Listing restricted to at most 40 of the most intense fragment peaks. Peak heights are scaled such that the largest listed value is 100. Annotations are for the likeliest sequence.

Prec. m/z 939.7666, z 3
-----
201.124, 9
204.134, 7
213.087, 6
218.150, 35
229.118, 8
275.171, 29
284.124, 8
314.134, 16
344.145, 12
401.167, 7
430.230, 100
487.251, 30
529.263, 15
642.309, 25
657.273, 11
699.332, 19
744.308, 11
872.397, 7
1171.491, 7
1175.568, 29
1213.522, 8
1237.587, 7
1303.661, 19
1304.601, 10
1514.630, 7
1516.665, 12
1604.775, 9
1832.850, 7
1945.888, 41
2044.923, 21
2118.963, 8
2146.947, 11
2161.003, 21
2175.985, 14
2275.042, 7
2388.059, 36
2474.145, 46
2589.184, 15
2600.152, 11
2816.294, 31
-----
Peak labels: y2 +AK at 218.15 | y4 +PD at 430.23 | y6 +PD at 642.31 | y10 at 1175.57 | y11 +K at 1303.66 | y13 +WD at 1604.78 | y16 +PED at 1945.89 | y18 +SK at 2161.00 | y21 +PTD at 2474.15 | y21++ at 1237.59 | y22 +D at 2589.18 | b2 +ID at 229.12 | b3 +D at 344.15 | b6 +PTD at 657.27 | b7 +S at 744.31 | b8 +K at 872.40 | b11 +PED at 1213.52 | b13 +WD at 1514.63 | b18 at 2175.99 | b20 +PD at 2388.06 | b22 +PD at 2600.15 | a2 at 201.12 | DP internal at 213.09 | PDA internal at 284.12 | DPT internal at 314.13 | PTDS internal at 401.17 | PTDSK internal at 529.26
Rank 1: IDDPTDSKPEDWDKPEH(+57.02)IPDPDAK, probability 15%; alternatively IDDPTDSKPEDWDKPEHIPD(+57.02)PDAK, probability 10%; alternatively IDDPTDSKPEDWDKPE(+57.02)HIPDPDAK, probability 5%
Measured neutral mass: 2816.278 Da

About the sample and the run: Taxonomy: Mus musculus. Recorded for this sample: strain: NOD; material: pancreatic islets. Proteins were cut into peptides with trypsin. Run on timsTOF. These are deconvoluted peaks, so an ion of higher charge, the precursor included, can appear at its 1+ m/z.